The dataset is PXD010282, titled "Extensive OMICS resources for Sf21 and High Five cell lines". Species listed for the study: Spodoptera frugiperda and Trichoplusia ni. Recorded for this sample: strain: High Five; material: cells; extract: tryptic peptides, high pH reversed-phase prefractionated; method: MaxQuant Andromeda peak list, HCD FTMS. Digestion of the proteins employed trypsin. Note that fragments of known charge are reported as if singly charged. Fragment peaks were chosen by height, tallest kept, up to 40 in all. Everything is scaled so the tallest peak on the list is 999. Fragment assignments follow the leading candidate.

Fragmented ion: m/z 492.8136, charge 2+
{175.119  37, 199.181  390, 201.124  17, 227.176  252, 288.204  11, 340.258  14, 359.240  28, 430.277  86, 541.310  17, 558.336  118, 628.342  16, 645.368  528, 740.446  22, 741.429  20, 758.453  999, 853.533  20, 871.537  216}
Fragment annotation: 175.119 y1 +R, 288.204 y2 +L, 359.240 y3 +A, 430.277 y4 +A, 558.336 y5 +Q, 645.368 y6 +S, 758.453 y7 +L, 871.537 y8 +L, 227.176 b2 +IL, 340.258 b3 +L, 541.310 y5-NH3, 628.342 y6-NH3, 740.446 y7-H2O, 741.429 y7-NH3, 853.533 y8-H2O, 199.181 a2, 201.124 LS internal
Peptide: ILLSQAALR
Estimated confidence: 99%
Alternatives: none close
Modified residues: none
Molecular formula: C44H81N13O12
Matched intensity: 100%
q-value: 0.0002
Organism: Trichoplusia ni
Precursor neutral mass: 983.613 Da
Order not fixed by the main ion series: none